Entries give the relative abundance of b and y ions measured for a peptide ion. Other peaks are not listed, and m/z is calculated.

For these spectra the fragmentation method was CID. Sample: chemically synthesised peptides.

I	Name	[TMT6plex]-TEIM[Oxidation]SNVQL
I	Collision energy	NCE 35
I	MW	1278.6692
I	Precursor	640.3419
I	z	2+
(260.1605 268) y2
(359.2289 73) y3
(460.2605 24) b2
(560.3038 73) y5
(573.3445 146) b3
(707.3392 49) y6
(720.3799 219) b4
(807.4120 49) b5
(921.4549 317) b6
(1020.5233 999) b7

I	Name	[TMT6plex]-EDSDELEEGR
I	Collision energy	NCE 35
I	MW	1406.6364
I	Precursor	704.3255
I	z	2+
(232.1404 130) y2
(359.2128 20) b1
(361.1830 150) y3
(424.1932 30) y7²⁺
(467.7093 10) y8²⁺
(474.2397 30) b2
(490.2256 50) y4
(525.2227 10) y9²⁺
(561.2718 450) b3
(603.3097 270) y5
(676.2987 999) b4
(732.3522 410) y6
(805.3413 220) b5
(847.3792 380) y7
(918.4254 160) b6
(934.4113 20) y8
(1047.4680 270) b7
(1049.4382 30) y9
(1176.5106 230) b8
(1233.5320 100) b9

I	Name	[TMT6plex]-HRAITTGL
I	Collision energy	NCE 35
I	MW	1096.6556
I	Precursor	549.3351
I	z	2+
(189.1234 70) y2
(290.1711 140) y3
(354.2293 330) b4²⁺
(366.2242 30) y7²⁺
(367.2291 160) b1
(391.2187 230) y4
(404.7532 380) b5²⁺
(455.2770 529) b6²⁺
(483.7878 999) b7²⁺
(504.3028 210) y5
(523.3303 220) b2
(575.3399 10) y6
(594.3674 60) b3
(707.4514 170) b4
(731.4410 260) y7
(808.4991 50) b5
(909.5468 20) b6
(966.5682 70) b7

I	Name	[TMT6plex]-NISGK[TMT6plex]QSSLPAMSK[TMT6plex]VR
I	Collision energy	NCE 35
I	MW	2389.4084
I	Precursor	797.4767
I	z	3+
(274.1874 11) y2
(316.2263 33) y3²⁺
(344.2131 143) b1
(457.2972 110) b2
(479.8079 22) b5²⁺
(509.3075 165) y7²⁺
(544.3292 132) b3
(565.8495 77) y8²⁺
(587.3532 121) b7²⁺
(601.3507 44) b4
(609.3655 44) y9²⁺
(630.8693 845) b8²⁺
(652.8815 44) y10²⁺
(687.4113 812) b9²⁺
(716.9108 66) y11²⁺
(718.4773 121) y4
(735.9377 44) b10²⁺
(771.4562 230) b11²⁺
(836.9764 55) b12²⁺
(849.5178 66) y5
(880.4925 44) b13²⁺
(895.5397 66) y12²⁺
(920.5549 66) y6
(924.0505 187) y13²⁺
(958.6086 165) b5
(967.5665 505) y14²⁺
(1017.6077 999) y7
(1024.1085 263) y15²⁺
(1059.1215 77) b14²⁺
(1086.6671 88) b6
(1108.6556 648) b15²⁺
(1130.6918 121) y8
(1173.6992 22) b7
(1217.7238 110) y9
(1260.7312 44) b8
(1304.7557 88) y10
(1373.8153 66) b9
(1432.8143 33) y11